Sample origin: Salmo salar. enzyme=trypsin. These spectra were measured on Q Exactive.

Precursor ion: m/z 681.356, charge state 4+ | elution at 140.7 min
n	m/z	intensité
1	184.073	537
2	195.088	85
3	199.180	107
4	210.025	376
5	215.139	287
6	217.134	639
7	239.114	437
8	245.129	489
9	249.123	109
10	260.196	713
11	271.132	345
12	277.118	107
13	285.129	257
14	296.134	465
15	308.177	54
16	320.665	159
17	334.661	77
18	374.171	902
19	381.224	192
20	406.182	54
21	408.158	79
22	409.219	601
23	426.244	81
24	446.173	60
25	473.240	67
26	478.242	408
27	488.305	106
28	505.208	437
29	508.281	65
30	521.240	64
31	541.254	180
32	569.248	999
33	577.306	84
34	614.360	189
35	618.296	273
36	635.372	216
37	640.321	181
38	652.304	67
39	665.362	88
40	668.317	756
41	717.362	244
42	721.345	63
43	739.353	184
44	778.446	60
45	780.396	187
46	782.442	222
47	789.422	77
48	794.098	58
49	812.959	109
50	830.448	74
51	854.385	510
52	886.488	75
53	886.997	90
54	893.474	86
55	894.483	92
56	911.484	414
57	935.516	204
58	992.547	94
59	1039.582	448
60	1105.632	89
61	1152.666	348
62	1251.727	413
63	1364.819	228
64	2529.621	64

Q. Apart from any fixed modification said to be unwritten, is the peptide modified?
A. Yes, specifically carbamidomethylation on C5.

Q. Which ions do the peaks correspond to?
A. 260.196 (y2) | 488.305 (y4) | 635.372 (y5) | 782.442 (y6) | 911.484 (y7) | 1039.582 (y8) | 1152.666 (y9) | 1251.727 (y10) | 1364.819 (y11) | 812.959 (y13^2) | 886.488 (y14^2) | 239.114 (b2) | 296.134 (b3) | 409.219 (b4) | 569.248 (b5) | 285.129 (b5^2) | 668.317 (b6) | 334.661 (b6^2) | 739.353 (b7) | 854.385 (b8) | 893.474 (y7-H2O) | 721.345 (b7-H2O) | 381.224 (a4) | 541.254 (a5) | 640.321 (a6) | 195.088 (int. HG) | 217.134 (int. PF-CO) | 245.129 (int. PF) | 249.123 (int. FE-CO) | 277.118 (int. FE) | 374.171 (int. PFE) | 408.158 (int. FEM) | 446.173 (int. C(cam)VAD) | 473.240 (int. EMIV) | 505.208 (int. PFEM) | 521.240 (int. FEMI) | 618.296 (int. PFEMI) | 717.362 (int. PFEMIV) | 886.997 (y14^2 M+1) | 894.483 (y7-H2O M+1)

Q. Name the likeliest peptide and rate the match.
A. THGIC(cam)VADPFEMIVLKEFFIDLK
Confidence: 99%
Other possibilities: -

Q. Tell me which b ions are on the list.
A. b2, b3, b4, b5, b6, b7 and b8.

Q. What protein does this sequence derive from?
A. Complement C3 (LOC106595495, A0A1S3QRL5), residues 817 to 839 (not unique: other genes encoding it, 2).

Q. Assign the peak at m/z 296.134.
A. The ion b3 gives the peak at m/z 296.134; it corresponds to the first 3 residues (THG), charge 1+.